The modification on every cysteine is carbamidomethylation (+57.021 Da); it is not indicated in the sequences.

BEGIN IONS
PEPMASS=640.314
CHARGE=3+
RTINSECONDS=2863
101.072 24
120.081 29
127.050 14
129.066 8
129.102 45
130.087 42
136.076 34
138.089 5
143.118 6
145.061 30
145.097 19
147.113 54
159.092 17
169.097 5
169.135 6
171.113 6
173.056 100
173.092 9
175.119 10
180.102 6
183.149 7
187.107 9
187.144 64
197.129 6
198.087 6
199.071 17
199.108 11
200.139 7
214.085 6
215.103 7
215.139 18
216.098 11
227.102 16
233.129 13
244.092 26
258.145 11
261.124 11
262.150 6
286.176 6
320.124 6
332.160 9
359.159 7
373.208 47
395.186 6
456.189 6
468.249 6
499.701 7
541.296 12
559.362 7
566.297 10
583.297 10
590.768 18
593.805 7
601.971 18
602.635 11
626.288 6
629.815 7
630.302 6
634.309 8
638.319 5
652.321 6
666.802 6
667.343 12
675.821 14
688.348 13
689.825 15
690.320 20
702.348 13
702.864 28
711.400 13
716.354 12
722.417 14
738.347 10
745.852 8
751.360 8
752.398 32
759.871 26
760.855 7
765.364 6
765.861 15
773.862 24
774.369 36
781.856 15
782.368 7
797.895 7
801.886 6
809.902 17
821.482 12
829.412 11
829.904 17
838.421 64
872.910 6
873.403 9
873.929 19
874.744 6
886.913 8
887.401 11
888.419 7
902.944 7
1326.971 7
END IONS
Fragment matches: no assignments
Suggested sequence: unidentified
Observed mass: 1917.920 Da

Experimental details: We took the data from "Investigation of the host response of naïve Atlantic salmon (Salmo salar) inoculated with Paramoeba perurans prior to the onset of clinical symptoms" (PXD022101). Sample species: Salmo salar. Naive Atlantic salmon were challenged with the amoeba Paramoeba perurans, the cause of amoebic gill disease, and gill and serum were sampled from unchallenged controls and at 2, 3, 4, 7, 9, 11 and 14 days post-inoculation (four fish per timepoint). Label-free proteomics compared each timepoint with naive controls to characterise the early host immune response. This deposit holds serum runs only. Sample conditions: material: blood serum. Digestion: trypsin. Measured on Q Exactive (HCD).